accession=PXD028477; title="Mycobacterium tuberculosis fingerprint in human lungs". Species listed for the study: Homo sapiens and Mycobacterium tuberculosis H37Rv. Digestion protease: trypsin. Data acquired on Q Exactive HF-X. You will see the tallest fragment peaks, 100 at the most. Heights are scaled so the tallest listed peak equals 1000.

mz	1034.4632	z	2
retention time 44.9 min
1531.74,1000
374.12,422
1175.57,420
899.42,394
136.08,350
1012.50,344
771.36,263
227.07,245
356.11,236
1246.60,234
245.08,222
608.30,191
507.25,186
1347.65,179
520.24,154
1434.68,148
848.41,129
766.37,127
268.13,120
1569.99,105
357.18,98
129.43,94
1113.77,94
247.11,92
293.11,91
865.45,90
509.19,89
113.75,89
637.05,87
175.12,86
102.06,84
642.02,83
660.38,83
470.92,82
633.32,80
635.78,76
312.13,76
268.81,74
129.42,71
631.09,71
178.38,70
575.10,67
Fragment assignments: 175.12 -> y1; 507.25 -> y5; 608.30 -> y6; 771.36 -> y7; 899.42 -> y8; 1012.50 -> y9; 1175.57 -> y10; 1246.60 -> y11; 1347.65 -> y12; 1434.68 -> y13; 1531.74 -> y14; 766.37 -> y14++; 245.08 -> b2; 374.12 -> b3; 227.07 -> b2-H2O; 356.11 -> b3-H2O; 102.06 -> a1; 293.11 -> int. EY; 357.18 -> int. PSTA; 520.24 -> int. PSTAY; 633.32 -> int. PSTAYL; 136.08 -> Imm-Y
Leading candidate: EDEYPSTAYLQYTSGSTR (99%)
Modifications: none; Chemical formula: C89H130N22O35; Monoisotopic mass: 2066.9069 Da; Precursor error: +2.4 ppm; Bond coverage: 13 of 17; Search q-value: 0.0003